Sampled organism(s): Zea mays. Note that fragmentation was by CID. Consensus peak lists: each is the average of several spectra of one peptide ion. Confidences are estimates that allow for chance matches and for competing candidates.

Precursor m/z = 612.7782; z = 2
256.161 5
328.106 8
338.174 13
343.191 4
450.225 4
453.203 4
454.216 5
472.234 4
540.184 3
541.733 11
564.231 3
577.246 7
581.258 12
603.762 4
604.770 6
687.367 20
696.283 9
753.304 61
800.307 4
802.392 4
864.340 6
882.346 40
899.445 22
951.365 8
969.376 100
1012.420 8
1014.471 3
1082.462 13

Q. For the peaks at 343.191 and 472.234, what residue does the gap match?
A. That is a gap of 129.043, so it matches glutamate (E) (residue mass 129.043).

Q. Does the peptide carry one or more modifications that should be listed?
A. The answer is no.

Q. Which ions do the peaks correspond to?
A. 256.161 b3+ | 338.174 y2+ | 343.191 b4+ | 453.203 y3+ | 472.234 b5+ | 541.733 y9++ | 564.231 y4-NH3+ | 577.246 y10++ | 581.258 y4+ | 603.762 precursor-H2O++ | 696.283 y5+ | 753.304 y6+ | 864.340 y7-H2O+ | 882.346 y7+ | 951.365 y8-H2O+ | 969.376 y8+ | 1082.462 y9+

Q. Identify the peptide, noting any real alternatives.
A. AAISEGDQDYR (almost certain)